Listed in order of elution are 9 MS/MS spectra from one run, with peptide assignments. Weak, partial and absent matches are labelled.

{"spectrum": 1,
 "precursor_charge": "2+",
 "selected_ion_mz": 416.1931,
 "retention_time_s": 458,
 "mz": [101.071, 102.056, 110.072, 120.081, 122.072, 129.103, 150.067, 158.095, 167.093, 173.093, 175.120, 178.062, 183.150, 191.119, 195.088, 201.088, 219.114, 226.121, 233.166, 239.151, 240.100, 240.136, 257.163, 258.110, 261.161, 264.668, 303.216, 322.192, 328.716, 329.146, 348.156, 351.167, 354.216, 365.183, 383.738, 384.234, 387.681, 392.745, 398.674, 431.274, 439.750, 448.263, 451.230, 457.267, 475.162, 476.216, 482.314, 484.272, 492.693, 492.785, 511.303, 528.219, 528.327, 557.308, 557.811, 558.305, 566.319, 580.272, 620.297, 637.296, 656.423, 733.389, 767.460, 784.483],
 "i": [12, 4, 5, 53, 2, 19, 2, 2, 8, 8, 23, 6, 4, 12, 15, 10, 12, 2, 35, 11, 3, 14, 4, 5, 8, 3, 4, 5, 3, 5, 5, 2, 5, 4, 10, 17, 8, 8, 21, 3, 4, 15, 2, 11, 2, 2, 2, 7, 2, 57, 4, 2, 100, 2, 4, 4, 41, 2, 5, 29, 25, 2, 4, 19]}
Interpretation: GHGEEFR
Estimated confidence: 0.99
Other candidates: n/a
Residues whose order the peaks leave open: none
Assignments:
imm(F)	120.08
y5	637.30
y1	175.12
b2	195.09
y6++	387.68
a2	167.09
y2	322.19
imm(H)	110.07
imm(E)	102.06
y3	451.23
y1-NH3	158.10
y4	580.27
Likely interfering peptide: IFAEQKPQKR, charge 3, m/z 415.58; its peaks: b2 261.16, y2 303.22, y3 431.27, y4 528.33, y5 656.42, y6 784.48

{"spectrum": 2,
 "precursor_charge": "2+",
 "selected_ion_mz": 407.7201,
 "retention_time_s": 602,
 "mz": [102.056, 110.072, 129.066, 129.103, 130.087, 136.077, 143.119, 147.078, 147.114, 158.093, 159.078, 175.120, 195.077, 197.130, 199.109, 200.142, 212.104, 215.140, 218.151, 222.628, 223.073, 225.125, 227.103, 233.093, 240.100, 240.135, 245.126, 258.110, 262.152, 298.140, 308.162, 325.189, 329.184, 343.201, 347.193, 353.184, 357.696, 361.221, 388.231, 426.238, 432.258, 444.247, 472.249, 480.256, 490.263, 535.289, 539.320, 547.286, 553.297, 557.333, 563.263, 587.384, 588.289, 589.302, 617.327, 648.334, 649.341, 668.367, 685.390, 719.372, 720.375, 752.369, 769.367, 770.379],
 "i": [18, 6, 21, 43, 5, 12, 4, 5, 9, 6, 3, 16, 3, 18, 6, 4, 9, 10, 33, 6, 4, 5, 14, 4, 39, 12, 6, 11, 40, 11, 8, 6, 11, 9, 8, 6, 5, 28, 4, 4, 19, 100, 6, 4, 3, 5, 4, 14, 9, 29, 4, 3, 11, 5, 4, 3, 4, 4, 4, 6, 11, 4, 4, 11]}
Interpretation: EQLPEAK
Estimated confidence: 0.99
Other candidates: n/a
Residues whose order the peaks leave open: none
Assignments:
y4	444.25
y1-H2O	129.10
b2-H2O	240.10
y2	218.15
y5	557.33
a1	102.06
PE internal	227.10
PEA internal	298.14
y3-H2O	329.18
b2	258.11
y6++	343.20
y1	147.11
y3	347.19
b3-H2O	353.18
PE-CO internal	199.11
y4++	222.63
y1-NH3	130.09
y2-H2O	200.14
y6	685.39
y6-NH3	668.37
y4-H2O	426.24
y5-H2O	539.32
Likely interfering peptide: ELEKATDAVSR, charge 3, m/z 406.88; its peaks: y1 175.12, y2 262.15, y3 361.22, y4 432.26, y5 547.29, y6 648.33, y7 719.37

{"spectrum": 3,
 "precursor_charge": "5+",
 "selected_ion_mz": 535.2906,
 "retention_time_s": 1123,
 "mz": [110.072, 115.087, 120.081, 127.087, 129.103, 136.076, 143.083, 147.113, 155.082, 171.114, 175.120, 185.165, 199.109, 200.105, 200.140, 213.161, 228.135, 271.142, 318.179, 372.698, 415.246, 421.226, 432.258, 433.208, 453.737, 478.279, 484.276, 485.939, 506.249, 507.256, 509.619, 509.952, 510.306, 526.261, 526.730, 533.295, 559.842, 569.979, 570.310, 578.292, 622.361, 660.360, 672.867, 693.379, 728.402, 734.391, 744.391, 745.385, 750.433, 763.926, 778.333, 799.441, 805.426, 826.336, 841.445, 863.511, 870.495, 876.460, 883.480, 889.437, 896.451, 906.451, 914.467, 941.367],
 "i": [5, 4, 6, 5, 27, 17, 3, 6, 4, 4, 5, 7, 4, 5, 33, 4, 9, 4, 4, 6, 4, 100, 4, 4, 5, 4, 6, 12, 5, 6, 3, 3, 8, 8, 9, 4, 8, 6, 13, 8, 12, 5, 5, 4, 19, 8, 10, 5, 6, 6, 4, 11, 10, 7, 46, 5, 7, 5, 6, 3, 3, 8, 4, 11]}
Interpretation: LRTEAYAAAQAAPDVRQEKVDTLR
Estimated confidence: 0.90
Other candidates: n/a
Residues whose order the peaks leave open: L1-Y6, A9-Q10, P13-D14, V15-L23
Assignments:
y12++	728.40
imm(Y)	136.08
y10++	622.36
y12+++	485.94
y14++	799.44
b7	805.43
b6	734.39
y13++	763.93
y1	175.12
b2-NH3++	127.09
b8	876.46
y10+++	415.25
AAQ internal	271.14
y14+++	533.30
y13+++ isotope	509.95
y13+++	509.62
Likely interfering peptide: VIVHGNNGDIVGVLGSKPPHK, charge 4, m/z 535.05; its peaks: y1 147.11, b2 213.16, y4 478.28, y7 750.43, y8 863.51, b9 906.45

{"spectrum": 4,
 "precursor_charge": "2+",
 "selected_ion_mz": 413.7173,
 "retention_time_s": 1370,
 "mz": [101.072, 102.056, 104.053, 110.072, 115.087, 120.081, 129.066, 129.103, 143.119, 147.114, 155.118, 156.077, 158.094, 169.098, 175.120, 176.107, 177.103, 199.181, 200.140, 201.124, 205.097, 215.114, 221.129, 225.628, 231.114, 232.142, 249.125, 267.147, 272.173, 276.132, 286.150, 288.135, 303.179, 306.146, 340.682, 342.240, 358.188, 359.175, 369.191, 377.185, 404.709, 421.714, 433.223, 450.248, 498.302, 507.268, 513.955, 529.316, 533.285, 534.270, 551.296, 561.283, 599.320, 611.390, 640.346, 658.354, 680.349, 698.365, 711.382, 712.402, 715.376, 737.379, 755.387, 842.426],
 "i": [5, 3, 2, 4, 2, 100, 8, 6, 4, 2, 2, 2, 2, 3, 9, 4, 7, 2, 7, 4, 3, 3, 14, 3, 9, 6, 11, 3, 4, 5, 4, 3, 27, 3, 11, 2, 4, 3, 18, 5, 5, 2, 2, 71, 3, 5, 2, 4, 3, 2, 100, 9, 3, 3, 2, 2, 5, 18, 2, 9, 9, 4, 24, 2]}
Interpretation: AGFTFAGR
Estimated confidence: 0.99
Other candidates: n/a
Residues whose order the peaks leave open: none
Assignments:
imm(F)	120.08
y5	551.30
y4	450.25
y3	303.18
y7	755.39
y7-H2O++	369.19
y6	698.37
FT-CO internal	221.13
y6-H2O++	340.68
FT internal	249.13
FT-H2O internal	231.11
y1	175.12
b2	129.07
GF-CO internal	177.10
y2	232.14
precursor-H2O++	404.71
y6-H2O	680.35
b3	276.13
b4	377.19
a2	101.07
y7-H2O	737.38
y3-NH3	286.15
GFT-H2O internal	288.14
b4-H2O	359.18
y5-H2O++	267.15
y4++	225.63
y5-H2O	533.29
GFT internal	306.15
GF internal	205.10
y2-NH3	215.11
y1-NH3	158.09
y4-NH3	433.22
y5-NH3	534.27

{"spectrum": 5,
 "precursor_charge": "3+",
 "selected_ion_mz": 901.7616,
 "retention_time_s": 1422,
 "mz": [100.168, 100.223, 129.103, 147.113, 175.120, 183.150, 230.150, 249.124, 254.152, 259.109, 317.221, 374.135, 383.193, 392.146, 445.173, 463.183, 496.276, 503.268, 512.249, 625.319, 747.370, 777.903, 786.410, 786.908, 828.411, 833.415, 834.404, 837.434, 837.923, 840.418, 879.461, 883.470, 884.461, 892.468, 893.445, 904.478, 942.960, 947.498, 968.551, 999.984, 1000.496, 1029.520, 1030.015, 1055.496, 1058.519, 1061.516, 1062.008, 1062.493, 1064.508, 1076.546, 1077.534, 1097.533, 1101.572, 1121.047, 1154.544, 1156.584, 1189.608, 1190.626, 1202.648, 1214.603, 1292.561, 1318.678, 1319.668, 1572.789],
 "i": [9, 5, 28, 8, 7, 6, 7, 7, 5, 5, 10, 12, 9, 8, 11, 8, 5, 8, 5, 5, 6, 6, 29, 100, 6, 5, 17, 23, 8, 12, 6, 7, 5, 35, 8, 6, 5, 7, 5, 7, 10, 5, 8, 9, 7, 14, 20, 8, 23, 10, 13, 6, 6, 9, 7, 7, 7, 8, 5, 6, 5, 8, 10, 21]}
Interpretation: EFDAIENTNGDSAHGAGIGSAQEVVSK
Estimated confidence: 0.90
Other candidates: n/a
Residues whose order the peaks leave open: E1-D3, T8-H14, G15-I18, G19-S26
Assignments:
y1-H2O	129.10
y22++	1064.51
b3-H2O	374.14
b4-H2O	445.17
y23++	1121.05
y22-H2O++	1055.50
b4	463.18
y1	147.11
b3	392.15
y21++	999.98
a2	249.12
y9	904.48
b2-H2O	259.11
y20++	942.96
y13	1202.65

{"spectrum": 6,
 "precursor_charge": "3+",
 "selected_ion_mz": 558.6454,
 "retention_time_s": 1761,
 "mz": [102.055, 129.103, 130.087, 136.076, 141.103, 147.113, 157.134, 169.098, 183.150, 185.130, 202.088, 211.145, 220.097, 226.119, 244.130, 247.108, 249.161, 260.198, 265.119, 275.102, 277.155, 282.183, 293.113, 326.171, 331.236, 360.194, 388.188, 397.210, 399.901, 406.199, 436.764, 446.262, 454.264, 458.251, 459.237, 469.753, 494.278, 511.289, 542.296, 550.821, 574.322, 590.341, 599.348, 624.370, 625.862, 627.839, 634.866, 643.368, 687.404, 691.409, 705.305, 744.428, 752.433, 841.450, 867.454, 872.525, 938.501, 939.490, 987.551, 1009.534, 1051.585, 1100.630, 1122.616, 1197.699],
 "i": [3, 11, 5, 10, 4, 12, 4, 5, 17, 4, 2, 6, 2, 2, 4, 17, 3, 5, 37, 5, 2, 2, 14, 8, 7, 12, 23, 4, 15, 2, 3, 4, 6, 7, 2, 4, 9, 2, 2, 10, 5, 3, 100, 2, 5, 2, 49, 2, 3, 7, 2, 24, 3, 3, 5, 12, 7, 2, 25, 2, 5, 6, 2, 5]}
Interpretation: EYIAPIDKGIQDALK
Estimated confidence: 0.99
Other candidates: n/a
Residues whose order the peaks leave open: E1-Y2
Assignments:
y11++	599.35
y12++	634.87
a2	265.12
y9	987.55
y7	744.43
b3-H2O	388.19
PI-CO internal	183.15
b2	293.11
y1	147.11
y8	872.53
y1-H2O	129.10
y10++	550.82
imm(Y)	136.08
y9++	494.28
PID internal	326.17
y13++	691.41
y3	331.24
y10	1100.63
PI internal	211.15
PIDK internal	454.26
AP internal	169.10
b2-H2O	275.10
y1-NH3	130.09
y5	574.32
y11	1197.70
y2	260.20
y12-H2O++	625.86
APID internal	397.21
IA-CO internal	157.13
DK internal	244.13
y4	446.26
AP-CO internal	141.10
IA internal	185.13
y11-H2O++	590.34
y8++	436.76
y6	687.40
YI-CO internal	249.16
a1	102.06
b3	406.20
IAP internal	282.18
PIDKGI internal	624.37
b10-NH3++	542.30
PIDKG internal	511.29
YI internal	277.16

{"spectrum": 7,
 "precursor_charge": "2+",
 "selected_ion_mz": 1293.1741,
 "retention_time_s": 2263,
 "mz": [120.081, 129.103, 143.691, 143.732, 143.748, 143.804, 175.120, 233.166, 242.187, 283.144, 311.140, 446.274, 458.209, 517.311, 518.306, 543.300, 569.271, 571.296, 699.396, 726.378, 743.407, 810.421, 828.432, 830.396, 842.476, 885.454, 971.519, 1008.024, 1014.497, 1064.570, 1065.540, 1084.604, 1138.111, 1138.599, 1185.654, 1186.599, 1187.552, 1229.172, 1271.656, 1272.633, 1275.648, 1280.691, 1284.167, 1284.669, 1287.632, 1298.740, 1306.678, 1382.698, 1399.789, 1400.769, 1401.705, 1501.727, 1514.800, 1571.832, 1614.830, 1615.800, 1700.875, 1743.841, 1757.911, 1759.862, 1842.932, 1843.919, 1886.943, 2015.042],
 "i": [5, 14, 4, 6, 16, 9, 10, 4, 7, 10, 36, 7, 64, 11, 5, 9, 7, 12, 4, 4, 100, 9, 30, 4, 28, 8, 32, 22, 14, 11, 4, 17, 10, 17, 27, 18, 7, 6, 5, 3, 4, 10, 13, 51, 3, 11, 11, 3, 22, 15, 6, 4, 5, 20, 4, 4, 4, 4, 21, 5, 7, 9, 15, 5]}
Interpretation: FYFIKEGEGDTLTIEVPEASLAR
Estimated confidence: 0.99
Other candidates: n/a
Residues whose order the peaks leave open: F1-Y2, P17-E18, S20-A22
Assignments:
y7	743.41
b3	458.21
b2	311.14
y9	971.52
b6	828.43
y8	842.48
y11	1185.65
y13	1399.79
y19++	1008.02
y17	1757.91
y15	1571.83
y10	1084.60
y18	1886.94
b8	1014.50
precursor-H2O++	1284.17
b4	571.30
y20++	1064.57
y5	517.31
y12	1298.74
a2	283.14
y1	175.12
a4	543.30
b6-H2O	810.42
b7	885.45
IK internal	242.19
y4	446.27
b16	1842.93
imm(F)	120.08
y19	2015.04
y14	1514.80
b5	699.40
y16	1700.88
b13	1501.73
y7-NH3	726.38
b15	1743.84

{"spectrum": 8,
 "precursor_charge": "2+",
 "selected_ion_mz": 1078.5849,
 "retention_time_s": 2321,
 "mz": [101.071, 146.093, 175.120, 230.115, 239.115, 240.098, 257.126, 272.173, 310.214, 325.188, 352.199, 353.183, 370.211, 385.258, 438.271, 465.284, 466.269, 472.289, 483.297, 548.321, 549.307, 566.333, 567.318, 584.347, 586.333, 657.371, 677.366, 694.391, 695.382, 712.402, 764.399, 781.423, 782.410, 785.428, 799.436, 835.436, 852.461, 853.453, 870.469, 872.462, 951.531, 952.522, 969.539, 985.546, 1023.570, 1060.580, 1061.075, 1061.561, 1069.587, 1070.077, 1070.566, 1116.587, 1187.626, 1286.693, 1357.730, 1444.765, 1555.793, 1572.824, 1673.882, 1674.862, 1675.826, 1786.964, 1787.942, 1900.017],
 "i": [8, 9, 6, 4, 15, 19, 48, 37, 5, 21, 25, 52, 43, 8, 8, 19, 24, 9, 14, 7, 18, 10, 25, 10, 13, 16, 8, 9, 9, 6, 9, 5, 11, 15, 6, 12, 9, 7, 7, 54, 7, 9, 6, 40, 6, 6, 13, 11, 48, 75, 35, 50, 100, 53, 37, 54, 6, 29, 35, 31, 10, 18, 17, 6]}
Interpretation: QQILTQSAVAMLSQANSLPR
Estimated confidence: 0.99
Other candidates: n/a
Residues whose order the peaks leave open: none
Assignments:
y11	1187.63
precursor-NH3++	1070.08
y8	872.46
y14	1444.77
y12	1286.69
b3-NH3	353.18
y10	1116.59
b2	257.13
precursor-H2O++	1069.59
b3	370.21
y9	985.55
y13	1357.73
y2	272.17
y16	1673.88
y15	1572.82
b5-NH3	567.32
b3-H2O	352.20
b4-NH3	466.27
b4-H2O	465.28
b2-NH3	240.10
y17	1786.96
y6	657.37
y7	785.43
b2-H2O	239.12
b4	483.30
y5	586.33
b7-NH3	782.41
b5-H2O	566.33
b5	584.35
b9-NH3	952.52
b6-H2O	694.39
y4	472.29
b6-NH3	695.38
b8-H2O	852.46
y3	385.26
a1	101.07
b8-NH3	853.45
b9-H2O	951.53
b8	870.47
b9	969.54
y15-NH3	1555.79
b6	712.40
b7	799.44
y1	175.12
b7-H2O	781.42
TQ internal	230.12

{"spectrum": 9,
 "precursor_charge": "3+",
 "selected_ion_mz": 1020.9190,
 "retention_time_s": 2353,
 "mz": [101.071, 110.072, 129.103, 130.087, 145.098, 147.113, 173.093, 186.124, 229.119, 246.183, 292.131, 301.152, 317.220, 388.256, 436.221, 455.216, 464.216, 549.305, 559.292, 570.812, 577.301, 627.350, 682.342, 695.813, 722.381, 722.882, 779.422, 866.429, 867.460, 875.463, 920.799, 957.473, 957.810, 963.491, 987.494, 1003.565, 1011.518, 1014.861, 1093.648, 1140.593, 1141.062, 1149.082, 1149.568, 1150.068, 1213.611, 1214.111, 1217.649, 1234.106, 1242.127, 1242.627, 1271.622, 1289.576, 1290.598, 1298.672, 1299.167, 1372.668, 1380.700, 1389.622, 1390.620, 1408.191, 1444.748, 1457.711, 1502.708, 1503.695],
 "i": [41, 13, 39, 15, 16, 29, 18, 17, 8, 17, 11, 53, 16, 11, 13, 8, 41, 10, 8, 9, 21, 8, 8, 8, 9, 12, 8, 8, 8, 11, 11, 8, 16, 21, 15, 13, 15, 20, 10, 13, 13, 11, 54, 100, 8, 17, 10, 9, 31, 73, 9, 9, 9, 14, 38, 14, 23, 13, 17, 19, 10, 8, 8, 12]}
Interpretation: VEIGDILLDRPQVFLVLHKDGTTNVLR
Estimated confidence: 0.60
Other candidates: something else (0.40)
Assignments:
imm(Q)	101.07
imm(H)	110.07
y9	1003.57
y10	1140.59
y8	875.46
b19++	1093.65
y10++	570.81
b2	229.12
y11++	627.35

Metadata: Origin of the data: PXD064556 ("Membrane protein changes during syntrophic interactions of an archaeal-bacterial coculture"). Organisms in this study: Nitratidesulfovibrio vulgaris str. Hildenborough and Methanococcus maripaludis S2. The peptides come from proteins digested with trypsin. Instrument: Orbitrap Exploris 480; fragmentation: HCD.